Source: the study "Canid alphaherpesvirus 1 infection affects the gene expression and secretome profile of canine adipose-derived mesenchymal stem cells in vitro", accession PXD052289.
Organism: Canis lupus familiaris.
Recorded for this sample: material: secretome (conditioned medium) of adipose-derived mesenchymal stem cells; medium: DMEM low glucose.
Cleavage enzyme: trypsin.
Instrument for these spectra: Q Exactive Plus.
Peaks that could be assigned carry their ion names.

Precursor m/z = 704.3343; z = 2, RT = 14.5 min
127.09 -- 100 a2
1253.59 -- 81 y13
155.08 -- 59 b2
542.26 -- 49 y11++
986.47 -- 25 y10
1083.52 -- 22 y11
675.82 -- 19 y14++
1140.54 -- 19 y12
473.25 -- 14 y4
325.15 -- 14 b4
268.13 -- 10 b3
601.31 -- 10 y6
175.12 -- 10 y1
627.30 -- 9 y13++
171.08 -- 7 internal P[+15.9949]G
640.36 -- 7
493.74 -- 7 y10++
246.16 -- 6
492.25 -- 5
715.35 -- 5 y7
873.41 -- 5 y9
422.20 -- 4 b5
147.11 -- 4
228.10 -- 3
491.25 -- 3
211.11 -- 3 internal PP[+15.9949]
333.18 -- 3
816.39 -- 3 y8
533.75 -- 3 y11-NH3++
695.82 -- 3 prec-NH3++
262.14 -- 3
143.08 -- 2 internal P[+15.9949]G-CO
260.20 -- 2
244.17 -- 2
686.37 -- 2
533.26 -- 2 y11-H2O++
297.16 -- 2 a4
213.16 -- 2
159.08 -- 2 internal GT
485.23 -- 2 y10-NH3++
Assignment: GPP[+15.9949]GPP[+15.9949]GTNGAP[+15.9949]GQR (leaning)